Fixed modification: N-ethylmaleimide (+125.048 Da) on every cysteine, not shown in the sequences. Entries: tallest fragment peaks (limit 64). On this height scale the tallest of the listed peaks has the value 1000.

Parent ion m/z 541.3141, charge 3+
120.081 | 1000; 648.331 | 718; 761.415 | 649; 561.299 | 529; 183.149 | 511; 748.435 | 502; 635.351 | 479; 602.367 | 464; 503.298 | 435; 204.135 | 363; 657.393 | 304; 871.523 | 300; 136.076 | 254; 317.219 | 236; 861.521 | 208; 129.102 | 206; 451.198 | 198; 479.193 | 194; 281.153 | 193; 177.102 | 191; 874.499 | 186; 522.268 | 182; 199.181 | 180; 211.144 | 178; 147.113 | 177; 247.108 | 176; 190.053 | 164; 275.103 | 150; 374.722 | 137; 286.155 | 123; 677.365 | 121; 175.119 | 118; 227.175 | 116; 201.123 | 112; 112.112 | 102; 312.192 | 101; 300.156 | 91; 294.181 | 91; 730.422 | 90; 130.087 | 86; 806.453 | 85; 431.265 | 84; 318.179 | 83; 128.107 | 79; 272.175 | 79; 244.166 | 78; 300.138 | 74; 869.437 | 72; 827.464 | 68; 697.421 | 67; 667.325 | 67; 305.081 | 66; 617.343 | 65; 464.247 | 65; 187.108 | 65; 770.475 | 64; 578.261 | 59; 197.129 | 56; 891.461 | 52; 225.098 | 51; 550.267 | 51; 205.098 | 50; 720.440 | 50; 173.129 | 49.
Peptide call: HSSPLLLIISPTTSR
Confidence: confident, 99%
Could also be: none
Elemental formula: C72H124N20O22 | Intensity explained: 37% | Bonds covered: 10 of 14 | Order not fixed by the main ion series: H1-S2, S3-P4, T12-S14
Fragment annotation: y6 (648.33); y7 (761.42); y5 (561.30); b7 (748.44); b6 (635.35); b8 (861.52); y5 2+ (281.15); y8 (874.50); b5 (522.27); b7 2+ (374.72); y1 (175.12); internal-PTT (300.16); b7-H2O (730.42); b8 2+ (431.27); b6 2+ (318.18); b6-H2O (617.34); y4 (464.25); b2 (225.10); b4 2+ (205.10); a7 (720.44)

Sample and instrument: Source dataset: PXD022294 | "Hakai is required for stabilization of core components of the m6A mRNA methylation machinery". This one is from Drosophila melanogaster. Experimental condition: strain: S2R+; material: cells; genotype: control knockdown (lacZ dsRNA). Cleavage enzyme: trypsin. Note that the data were acquired on Q Exactive Plus with HCD fragmentation.